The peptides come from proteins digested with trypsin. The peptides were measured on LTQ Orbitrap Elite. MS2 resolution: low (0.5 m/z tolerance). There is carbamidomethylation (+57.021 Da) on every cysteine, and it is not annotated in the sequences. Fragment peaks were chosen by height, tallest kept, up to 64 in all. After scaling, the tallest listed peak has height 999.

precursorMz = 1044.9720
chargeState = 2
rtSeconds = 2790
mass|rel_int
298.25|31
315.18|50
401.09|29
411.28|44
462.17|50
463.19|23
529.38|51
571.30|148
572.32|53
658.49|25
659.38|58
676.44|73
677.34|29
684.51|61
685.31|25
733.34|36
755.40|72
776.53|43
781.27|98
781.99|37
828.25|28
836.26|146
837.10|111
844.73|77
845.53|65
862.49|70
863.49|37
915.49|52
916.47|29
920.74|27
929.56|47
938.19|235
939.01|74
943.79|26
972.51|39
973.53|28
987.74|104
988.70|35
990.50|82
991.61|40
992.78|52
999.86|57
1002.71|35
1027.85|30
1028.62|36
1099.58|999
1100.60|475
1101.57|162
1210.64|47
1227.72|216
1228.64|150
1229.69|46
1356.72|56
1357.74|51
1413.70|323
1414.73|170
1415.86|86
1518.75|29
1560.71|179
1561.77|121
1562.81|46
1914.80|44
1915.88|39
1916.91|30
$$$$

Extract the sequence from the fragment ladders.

Charge 2+ and m/z 1044.9720 put the neutral mass of the precursor at 2087.929 Da.

Reading the y ions from the C-terminus, with water plus a proton (19.018) as the start:
y ion 411.28: +392.26 = an unresolved gap
y ion 571.30: +160.02 = C(+57.02)
y ion 684.51: +113.21 = L/I
y ion 755.40: +70.89 = A
y ion 915.49: +160.09 = C(+57.02)
y ion 1002.71: +87.22 = S
y ion 1099.58: +96.87 = P
y ion 1227.72: +128.14 = K/Q
y ion 1356.72: +129.00 = E
y ion 1413.70: +56.98 = G
y ion 1560.71: +147.01 = F
What remains between the final y ion and the whole peptide (MH+)? 528.23 = an unresolved gap

Beginning at a proton (1.007), read the b ions from the N-terminus:
b ion 401.09: +400.08 = an unresolved gap
b ion 529.38: +128.29 = K/Q
b ion 676.44: +147.06 = F
b ion 733.34: +56.90 = G
b ion 862.49: +129.15 = E
b ion 990.50: +128.01 = K/Q
b ion 1518.75: +528.25 = an unresolved gap
b ion 1914.80: +396.05 = an unresolved gap
Subtracting water and the last b ion from MH+: 156.13 = R

From b 1914.80, y 411.28 and the neutral mass: 236.14 = possibly H + V

Together the steps give [gap 400.08](K/Q)FGE(K/Q)PSCALC[gap 236.14]R, with each open stretch written as its mass. Any L could be I.

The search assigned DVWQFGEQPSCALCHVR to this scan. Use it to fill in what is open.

- DVW: calculated 400.175, observed 400.08
- HV: calculated 236.127, observed 236.14
Calculated mass 2087.931 Da; observed 2087.929 Da.

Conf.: 0.99
Peaks accounted for: 1099.58 is y9 | 1100.60 is y9 M+1 | 1413.70 is y12 | 938.19 is y15²⁺ | 1227.72 is y10 | 1560.71 is y13 | 1414.73 is y12 M+1 | 1228.64 is y10 M+1 | 571.30 is y4 | 836.26 is y14-H2O²⁺ | 1561.77 is y13 M+1 | 987.74 is y16²⁺ | 781.27 is y13²⁺ | 990.50 is b8 | 676.44 is b5 | 755.40 is y6 | 862.49 is b7 | 684.51 is y5 | 659.38 is b5-NH3 | 1356.72 is y11 | 572.32 is y4 M+1 | 915.49 is y7 | 529.38 is b4 | 1357.74 is y11 M+1 | 1210.64 is y10-NH3 | 1914.80 is b16 | 411.28 is y3 | 991.61 is b8 M+1 | 1915.88 is b16 M+1 | 972.51 is b8-H2O | 863.49 is b7 M+1 | 733.34 is b6 | 1002.71 is y8 | 401.09 is b3 | 677.34 is b5 M+1 | 916.47 is y7 M+1 | 1518.75 is b13 | 658.49 is b5-H2O